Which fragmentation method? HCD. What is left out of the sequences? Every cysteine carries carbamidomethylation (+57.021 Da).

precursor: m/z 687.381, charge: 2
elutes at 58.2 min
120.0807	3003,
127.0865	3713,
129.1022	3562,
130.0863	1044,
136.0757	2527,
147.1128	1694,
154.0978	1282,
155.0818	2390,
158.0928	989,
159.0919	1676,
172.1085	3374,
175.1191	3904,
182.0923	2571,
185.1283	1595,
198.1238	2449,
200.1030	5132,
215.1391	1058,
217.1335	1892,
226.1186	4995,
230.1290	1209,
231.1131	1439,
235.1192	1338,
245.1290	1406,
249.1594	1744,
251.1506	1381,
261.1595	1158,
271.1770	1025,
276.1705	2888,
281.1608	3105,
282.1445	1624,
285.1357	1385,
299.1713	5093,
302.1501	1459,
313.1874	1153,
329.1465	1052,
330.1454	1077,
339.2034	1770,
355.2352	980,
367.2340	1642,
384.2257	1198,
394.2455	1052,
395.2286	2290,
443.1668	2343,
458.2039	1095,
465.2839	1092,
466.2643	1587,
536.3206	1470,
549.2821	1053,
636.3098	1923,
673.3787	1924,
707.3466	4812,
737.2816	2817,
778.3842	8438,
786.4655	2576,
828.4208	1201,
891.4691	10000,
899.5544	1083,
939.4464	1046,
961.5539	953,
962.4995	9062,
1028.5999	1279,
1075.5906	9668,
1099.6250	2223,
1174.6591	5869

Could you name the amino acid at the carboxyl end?
The residue is arginine (R).

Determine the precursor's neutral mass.
Result 1372.747 Da; calc: (m/z − 1.00728) × 2.

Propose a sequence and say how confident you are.
- QAVLALAASWTSR (prob. 0.99)

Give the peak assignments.
- y8, 891.4691
- y10, 1075.5906
- y9, 962.4995
- y7, 778.3842
- y11, 1174.6591
- b2, 200.1030
- b3, 299.1713
- y6, 707.3466
- y1, 175.1191
- a2, 172.1085
- b3-H2O, 281.1608
- b2-H2O, 182.0923
- b4-NH3, 395.2286
- y5, 636.3098
- imm(W), 159.0919
- b3-NH3, 282.1445
- int(LA), 185.1283
- b5-NH3, 466.2643
- b5-H2O, 465.2839
- y4, 549.2821
- b4-H2O, 394.2455
- a3, 271.1770
- y1-NH3, 158.0928
- int(AVLA), 355.2352